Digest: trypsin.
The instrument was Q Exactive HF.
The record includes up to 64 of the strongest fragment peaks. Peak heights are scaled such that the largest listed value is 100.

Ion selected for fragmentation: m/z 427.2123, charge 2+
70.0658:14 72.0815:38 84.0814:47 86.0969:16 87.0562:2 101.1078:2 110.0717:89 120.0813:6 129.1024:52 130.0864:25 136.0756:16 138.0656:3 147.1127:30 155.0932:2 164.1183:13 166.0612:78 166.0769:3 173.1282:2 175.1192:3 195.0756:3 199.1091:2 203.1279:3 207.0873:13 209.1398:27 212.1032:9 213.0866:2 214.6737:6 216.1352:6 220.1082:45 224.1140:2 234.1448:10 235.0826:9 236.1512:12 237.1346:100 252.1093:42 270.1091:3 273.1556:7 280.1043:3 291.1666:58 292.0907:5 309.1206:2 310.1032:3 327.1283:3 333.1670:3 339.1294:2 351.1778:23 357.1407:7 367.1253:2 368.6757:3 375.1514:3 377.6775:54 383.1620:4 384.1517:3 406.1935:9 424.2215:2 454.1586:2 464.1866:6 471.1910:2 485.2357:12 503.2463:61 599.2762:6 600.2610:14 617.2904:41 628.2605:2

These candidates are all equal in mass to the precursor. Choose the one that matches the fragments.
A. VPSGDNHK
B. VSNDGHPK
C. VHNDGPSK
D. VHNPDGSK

D - VHNPDGSK. Match counts for b and y ions: 2 for A, 2 for B, 7 for C and 9 for D.

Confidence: almost certain
Assigned peaks:
- 147.1127: y1
- 234.1448: y2
- 291.1666: y3
- 406.1935: y4
- 503.2463: y5
- 617.2904: y6
- 377.6775: y7 2+
- 237.1346: b2
- 351.1778: b3
- 129.1024: y1-H2O
- 130.0864: y1-NH3
- 216.1352: y2-H2O
- 273.1556: y3-H2O
- 485.2357: y5-H2O
- 599.2762: y6-H2O
- 600.2610: y6-NH3
- 368.6757: y7-H2O 2+
- 333.1670: b3-H2O
- 209.1398: a2
- 212.1032: int(NP)
- 213.0866: int(PD)
- 224.1140: int(HN-CO)
- 252.1093: int(HN)
- 270.1091: int(PDG)
- 327.1283: int(NPD)
- 357.1407: int(PDGS)
- 384.1517: int(NPDG)
- 464.1866: int(HNPD)
- 70.0658: imm P
- 72.0815: imm V
- 84.0814: imm K-NH3
- 87.0562: imm N
- 101.1078: imm K
- 110.0717: imm H